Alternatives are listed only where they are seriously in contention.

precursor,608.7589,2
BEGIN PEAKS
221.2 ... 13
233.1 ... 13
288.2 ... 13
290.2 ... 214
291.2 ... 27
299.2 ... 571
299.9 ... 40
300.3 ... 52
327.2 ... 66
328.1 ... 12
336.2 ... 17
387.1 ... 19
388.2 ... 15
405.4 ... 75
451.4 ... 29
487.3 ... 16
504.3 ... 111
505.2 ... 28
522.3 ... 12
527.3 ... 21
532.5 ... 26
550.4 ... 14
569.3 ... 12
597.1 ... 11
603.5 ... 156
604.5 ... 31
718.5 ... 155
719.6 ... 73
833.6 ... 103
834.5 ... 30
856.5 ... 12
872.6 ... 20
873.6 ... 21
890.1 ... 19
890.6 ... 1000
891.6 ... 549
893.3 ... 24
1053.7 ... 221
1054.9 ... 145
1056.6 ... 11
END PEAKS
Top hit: YYGDDVVDDR
P(correct): 0.99
Error: -0.9 ppm
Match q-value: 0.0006
Observed mass: 1215.503 Da
Termini: one end was not made by the enzyme
Annotation: y2 290.2, y3 405.4, y4 504.3, y5 603.5, y6 718.5, y7 833.6, y8 890.6, y9 1053.7, y9^2 527.3, b2 327.2, y8-17 873.6, a2 299.2, y4 M+1 505.2, y5 M+1 604.5, y6 M+1 719.6, y7 M+1 834.5, y8 M+1 891.6, y9 M+1 1054.9

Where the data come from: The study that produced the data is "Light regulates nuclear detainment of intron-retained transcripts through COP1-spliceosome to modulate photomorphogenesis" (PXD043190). This one is from Arabidopsis thaliana. Recorded for this sample: genotype: DCS4 overexpression (Flag tag); treatment: immunoprecipitation bait DCS4 (Flag tag). Proteins were cut into peptides with trypsin. Mass spectrometer: Orbitrap Fusion. Fragmentation method: HCD. Expect fragment mass errors of up to 0.5 m/z.